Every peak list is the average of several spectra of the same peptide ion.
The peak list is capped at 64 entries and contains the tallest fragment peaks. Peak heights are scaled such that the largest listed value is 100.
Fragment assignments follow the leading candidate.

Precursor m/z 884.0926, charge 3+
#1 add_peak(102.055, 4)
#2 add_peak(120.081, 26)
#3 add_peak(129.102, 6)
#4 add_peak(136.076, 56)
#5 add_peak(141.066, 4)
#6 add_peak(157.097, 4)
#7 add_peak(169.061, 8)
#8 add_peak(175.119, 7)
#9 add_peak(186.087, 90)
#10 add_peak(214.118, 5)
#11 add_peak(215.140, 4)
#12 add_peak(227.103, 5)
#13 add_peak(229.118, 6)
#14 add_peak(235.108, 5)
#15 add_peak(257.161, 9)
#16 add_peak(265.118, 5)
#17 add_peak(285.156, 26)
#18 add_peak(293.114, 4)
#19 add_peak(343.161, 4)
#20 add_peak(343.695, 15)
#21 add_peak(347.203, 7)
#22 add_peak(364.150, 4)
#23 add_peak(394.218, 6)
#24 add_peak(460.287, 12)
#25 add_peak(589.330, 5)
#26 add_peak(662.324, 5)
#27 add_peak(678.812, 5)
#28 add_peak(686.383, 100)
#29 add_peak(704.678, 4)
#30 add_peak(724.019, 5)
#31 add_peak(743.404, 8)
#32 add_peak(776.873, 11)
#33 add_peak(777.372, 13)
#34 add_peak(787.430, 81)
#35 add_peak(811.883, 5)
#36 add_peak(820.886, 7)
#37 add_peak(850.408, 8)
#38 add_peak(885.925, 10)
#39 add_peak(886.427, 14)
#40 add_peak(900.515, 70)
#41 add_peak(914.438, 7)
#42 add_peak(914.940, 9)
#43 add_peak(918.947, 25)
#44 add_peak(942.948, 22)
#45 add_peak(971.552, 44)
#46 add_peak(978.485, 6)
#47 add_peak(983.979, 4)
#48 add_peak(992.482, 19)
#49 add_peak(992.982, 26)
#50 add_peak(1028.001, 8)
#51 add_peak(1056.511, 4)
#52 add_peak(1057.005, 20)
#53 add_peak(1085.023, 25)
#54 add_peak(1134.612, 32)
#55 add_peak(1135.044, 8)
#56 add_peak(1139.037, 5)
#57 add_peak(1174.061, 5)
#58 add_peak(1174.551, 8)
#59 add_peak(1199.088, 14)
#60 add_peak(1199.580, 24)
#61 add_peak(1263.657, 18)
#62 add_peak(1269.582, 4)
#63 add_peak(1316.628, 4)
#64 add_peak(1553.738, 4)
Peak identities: 175.119 -> y1, 347.203 -> y3, 460.287 -> y4, 589.330 -> y5, 686.383 -> y6, 343.695 -> y6^2, 787.430 -> y7, 394.218 -> y7^2, 900.515 -> y8, 971.552 -> y9, 1134.612 -> y10, 1263.657 -> y11, 129.102 -> internal GV-28, 157.097 -> internal GV, 186.087 -> internal AGG, 214.118 -> internal GGV, 215.140 -> internal IT, 227.103 -> internal PE, 229.118 -> internal VE, 235.108 -> internal YA, 265.118 -> internal EY-28, 285.156 -> internal AGGV, 293.114 -> internal EY, 343.161 -> internal GGVE, 364.150 -> internal EYA, 102.055 -> imm E, 120.081 -> imm F, 136.076 -> imm Y
Candidate: DHDTGVSPVF[Trioxidation]AGGVEYAITPEIATR, probability 90%
Cleavages seen: 10 of 24; Residues whose order the peaks leave open: D1-V14, A23-T24

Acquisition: The sample material stems from Escherichia coli. Fragmentation by HCD.